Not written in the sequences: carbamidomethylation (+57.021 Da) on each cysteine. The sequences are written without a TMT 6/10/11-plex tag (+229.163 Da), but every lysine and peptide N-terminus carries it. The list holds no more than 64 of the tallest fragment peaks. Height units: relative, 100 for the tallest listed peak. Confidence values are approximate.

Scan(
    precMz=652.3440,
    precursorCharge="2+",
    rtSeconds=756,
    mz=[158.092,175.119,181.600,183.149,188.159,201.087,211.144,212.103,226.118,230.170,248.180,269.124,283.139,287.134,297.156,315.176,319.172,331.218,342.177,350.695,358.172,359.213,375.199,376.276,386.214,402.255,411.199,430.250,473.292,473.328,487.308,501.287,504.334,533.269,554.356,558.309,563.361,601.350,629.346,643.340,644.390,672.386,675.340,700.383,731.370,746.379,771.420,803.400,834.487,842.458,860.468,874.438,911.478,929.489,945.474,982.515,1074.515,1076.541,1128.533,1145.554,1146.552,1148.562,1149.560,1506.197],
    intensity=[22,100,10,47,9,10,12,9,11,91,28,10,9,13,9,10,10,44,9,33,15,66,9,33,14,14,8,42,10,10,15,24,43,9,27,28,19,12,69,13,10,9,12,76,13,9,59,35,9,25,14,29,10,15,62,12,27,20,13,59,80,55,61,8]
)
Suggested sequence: EAAGAAAASAER (99%)
Modifications: only the fixed ones
Calculated monoisotopic mass: 1302.6731 Da
Intensity explained: 56%
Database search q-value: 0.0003
From protein: protein acetyllysine N-acetyltransferase (Sirt1, A0A8I6AMW7)
Location: 77-88
Measured neutral mass: 1302.673 Da
Residues the ladder does not order: A10-E11
Fragment ions:
y1 175.12
whole tag 230.17
b6 700.38
b5 629.35
b1 359.21
y11 945.47
b7 771.42
a1 331.22
b2 430.25
y9 803.40
y10 874.44
b4 558.31
b8 842.46
b3 501.29
y1-NH3 158.09
b9 929.49
y3-NH3 358.17
a2 402.26
y2-NH3 287.13
precursor-H2O++ 643.34
a5 601.35
b10-H2O 982.52
y7 675.34
int. AE 201.09
a3 473.29
b9-H2O 911.48
y5 533.27
y3 375.20
y8 746.38
a6 672.39

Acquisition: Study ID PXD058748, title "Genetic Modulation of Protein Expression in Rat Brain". Sample origin: Rattus norvegicus. Conditions of this sample: material: whole brain. Digested with trypsin. Data were collected with HCD fragmentation on Orbitrap Fusion.